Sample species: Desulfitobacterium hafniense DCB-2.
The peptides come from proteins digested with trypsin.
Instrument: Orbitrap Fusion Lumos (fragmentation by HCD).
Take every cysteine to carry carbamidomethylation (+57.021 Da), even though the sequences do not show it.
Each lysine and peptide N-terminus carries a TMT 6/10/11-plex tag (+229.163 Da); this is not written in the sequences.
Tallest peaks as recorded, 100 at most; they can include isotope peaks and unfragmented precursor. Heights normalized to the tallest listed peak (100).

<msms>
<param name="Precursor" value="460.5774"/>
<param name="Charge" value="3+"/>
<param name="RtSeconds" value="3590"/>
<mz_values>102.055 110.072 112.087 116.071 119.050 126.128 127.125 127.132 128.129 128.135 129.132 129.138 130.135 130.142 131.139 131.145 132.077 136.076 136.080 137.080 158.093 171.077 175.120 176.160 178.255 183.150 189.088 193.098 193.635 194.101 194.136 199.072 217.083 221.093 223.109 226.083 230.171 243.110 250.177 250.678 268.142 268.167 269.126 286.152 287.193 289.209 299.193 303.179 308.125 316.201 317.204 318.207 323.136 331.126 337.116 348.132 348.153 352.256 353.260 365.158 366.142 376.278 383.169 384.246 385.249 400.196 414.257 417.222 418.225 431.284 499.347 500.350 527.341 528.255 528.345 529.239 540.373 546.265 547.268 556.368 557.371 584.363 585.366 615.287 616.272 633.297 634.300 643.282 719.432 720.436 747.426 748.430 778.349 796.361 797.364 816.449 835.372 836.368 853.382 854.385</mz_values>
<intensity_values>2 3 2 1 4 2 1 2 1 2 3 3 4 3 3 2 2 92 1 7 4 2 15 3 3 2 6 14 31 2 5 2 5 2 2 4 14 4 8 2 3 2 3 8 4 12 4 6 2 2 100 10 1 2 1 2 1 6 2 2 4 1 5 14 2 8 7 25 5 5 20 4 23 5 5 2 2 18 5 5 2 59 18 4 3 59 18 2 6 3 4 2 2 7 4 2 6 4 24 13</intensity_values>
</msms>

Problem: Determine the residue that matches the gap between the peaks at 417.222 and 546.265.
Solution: Here the gap is 129.043, a match for glutamate (E) with its residue mass of 129.043.

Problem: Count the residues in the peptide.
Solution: Peptide length = 10 residues.

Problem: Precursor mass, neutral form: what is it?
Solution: Multiplying (m/z − 1.00728) by 3 gives a neutral mass of 1378.710 Da.

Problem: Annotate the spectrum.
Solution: y1+ +R = 175.120; y2+ +Q = 303.179; y3+ +N = 417.222; y4+ +E = 546.265; y5+ +S = 633.297; y6+ +Y = 796.361; y7+ +G = 853.382; b1+ +S = 317.204; b2+ +P = 414.257; b3+ +I = 527.341; b4+ +G = 584.363; b5+ +Y = 747.426; y1-NH3+ = 158.093; y2-NH3+ = 286.152; y3-NH3+ = 400.196; y4-H2O+ = 528.255; y4-NH3+ = 529.239; y5-H2O+ = 615.287; y5-NH3+ = 616.272; y6-H2O+ = 778.349; y7-H2O+ = 835.372; b6-H2O+ = 816.449; a1+ = 289.209; a3+ = 499.347; a4+ = 556.368; a5+ = 719.432; int SE-CO = 189.088; int GY-CO = 193.098; int SE-H2O = 199.072; int SE = 217.083; int GY = 221.093; int NQ = 243.110; int PIG = 268.167; int GYS = 308.125; int SEN = 331.126; imm E = 102.055; imm R-NH3 = 112.087; imm Y = 136.076; tag ion = 230.171; reporter ion = 126.128; reporter ion = 127.125; reporter ion = 127.132; reporter ion = 128.129; reporter ion = 128.135; reporter ion = 129.132; reporter ion = 129.138; reporter ion = 130.135; reporter ion = 130.142; reporter ion = 131.139; reporter ion = 131.145; imm Y iso1 = 137.080; int GY-CO iso1 = 194.101; b1+ iso1 = 318.207; y3+ iso1 = 418.225; a3+ iso1 = 500.350; b3+ iso1 = 528.345; y4+ iso1 = 547.268; a4+ iso1 = 557.371; b4+ iso1 = 585.366; y5+ iso1 = 634.300; a5+ iso1 = 720.436; b5+ iso1 = 748.430; y6+ iso1 = 797.364; y7-H2O+ iso1 = 836.368; y7+ iso1 = 854.385

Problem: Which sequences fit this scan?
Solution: SPIGYSENQR
Estimated probability: 99%
Other candidates: none

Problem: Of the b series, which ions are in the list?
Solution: b1, b2, b3, b4 and b5.

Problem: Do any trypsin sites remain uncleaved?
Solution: No missed sites.

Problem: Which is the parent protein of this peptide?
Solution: Large ribosomal subunit protein uL30 (rpmD, B8G1Y4), residues 10 to 19.

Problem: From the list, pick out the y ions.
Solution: y1, y2, y3, y4, y5, y6 and y7.